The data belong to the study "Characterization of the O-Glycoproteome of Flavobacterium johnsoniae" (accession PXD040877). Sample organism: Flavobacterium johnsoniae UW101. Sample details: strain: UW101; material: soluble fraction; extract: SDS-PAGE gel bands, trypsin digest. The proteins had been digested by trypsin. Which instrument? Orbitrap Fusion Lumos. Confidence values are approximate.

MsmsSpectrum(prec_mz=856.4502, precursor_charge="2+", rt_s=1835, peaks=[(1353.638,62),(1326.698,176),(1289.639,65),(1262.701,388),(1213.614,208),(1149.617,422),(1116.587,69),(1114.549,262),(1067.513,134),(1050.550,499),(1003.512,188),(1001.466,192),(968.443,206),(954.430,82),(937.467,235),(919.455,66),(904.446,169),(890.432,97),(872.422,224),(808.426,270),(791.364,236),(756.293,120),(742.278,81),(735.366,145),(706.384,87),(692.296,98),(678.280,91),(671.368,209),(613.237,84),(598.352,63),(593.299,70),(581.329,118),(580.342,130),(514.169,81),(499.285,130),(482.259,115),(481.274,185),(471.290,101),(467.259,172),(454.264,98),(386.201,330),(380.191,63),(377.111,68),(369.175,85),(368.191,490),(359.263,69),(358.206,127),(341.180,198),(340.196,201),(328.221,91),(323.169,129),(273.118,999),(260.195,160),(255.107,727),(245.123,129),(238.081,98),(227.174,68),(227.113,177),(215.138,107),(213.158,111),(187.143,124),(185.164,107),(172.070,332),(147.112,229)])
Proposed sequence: GNTILVIEHNM(+15.99)DVIK
Reliability: 0.99
Mods: oxidation on M11
Chemical formula: C74H126N20O24S
Calculated mass: 1710.8975 Da
Share of listed intensity explained: 75%
Bonds covered: 11 of 14
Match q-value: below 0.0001
From protein: UvrABC system protein A (Fjoh_4509, A5FBB4)
Position in protein: 884-898
Order not fixed by the main ion series: G1-N2, N10-D12
What each peak is:
y1 147.112
b2 172.070
int(LV-CO) 185.164
int(TI-CO) 187.143
int(LV) 213.158
int(TI) 215.138
int(IL) 227.174
a3 245.123
b3-H2O 255.107
y2 260.195
b3 273.118
int(TIL) 328.221
a4 358.206
y3 359.263
b4-H2O 368.191
b4-NH3 369.175
int(NM(+15.99)D) 377.111
int(IEH) 380.191
b4 386.201
a5 471.290
b5-H2O 481.274
b5-NH3 482.259
b5 499.285
int(HNM(+15.99)D) 514.169
b6-H2O 580.342
b6-NH3 581.329
b6 598.352
y6-CH4SO 671.368
y6 735.366
y7-CH4SO 808.426
y7 872.422
y8-CH4SO 937.467
y8 1001.466
y9-CH4SO 1050.550
y9 1114.549
y10-CH4SO 1149.617
y10 1213.614
y11-CH4SO 1262.701
b12-CH4SO 1289.639
y11 1326.698
b12 1353.638